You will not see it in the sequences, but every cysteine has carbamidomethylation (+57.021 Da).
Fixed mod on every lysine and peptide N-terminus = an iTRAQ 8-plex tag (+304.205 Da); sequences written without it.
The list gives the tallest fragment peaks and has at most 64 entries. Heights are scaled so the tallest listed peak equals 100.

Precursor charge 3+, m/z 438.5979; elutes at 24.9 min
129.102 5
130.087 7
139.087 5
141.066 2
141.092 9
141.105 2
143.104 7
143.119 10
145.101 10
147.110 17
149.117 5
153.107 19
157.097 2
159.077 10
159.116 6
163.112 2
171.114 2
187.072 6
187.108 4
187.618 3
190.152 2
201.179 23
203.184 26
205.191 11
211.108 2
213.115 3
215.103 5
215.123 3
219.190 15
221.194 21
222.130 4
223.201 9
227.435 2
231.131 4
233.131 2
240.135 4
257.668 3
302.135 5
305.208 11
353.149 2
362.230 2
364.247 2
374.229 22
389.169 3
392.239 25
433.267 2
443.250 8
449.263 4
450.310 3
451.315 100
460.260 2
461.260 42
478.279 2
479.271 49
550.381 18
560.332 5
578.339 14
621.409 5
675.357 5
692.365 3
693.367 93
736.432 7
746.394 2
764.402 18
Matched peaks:
ion	m/z
VD internal	215.103
intact tag	305.208
a1	364.247
b1	392.239
y1	451.315
b2-H2O	461.260
b2	479.271
y2	550.381
b3-H2O	560.332
b3	578.339
b4-H2O	675.357
b4	693.367
b5-H2O	746.394
b5	764.402
Call: SSVDAVK
Conf.: confident, 99%
PTMs: only the fixed ones | Intensity explained: 53% | Backbone bonds with an ion: 6 of 6 | Residues the ladder does not order: none

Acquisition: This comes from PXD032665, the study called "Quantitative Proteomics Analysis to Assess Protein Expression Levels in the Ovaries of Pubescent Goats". The sample analysed here came from Capra hircus. The study compares ovarian protein abundance between prepubertal and pubertal goats of an indigenous breed to find proteins linked to puberty onset. Left ovaries from three prepubertal and three pubertal goats were labelled with iTRAQ, pooled and analysed together by LC-MS/MS. Recorded for this sample: strain: Anhui white goat; material: ovary; itraq mix: prepubertal and pubertal ovaries. The digesting enzyme was trypsin. Run on Q Exactive HF.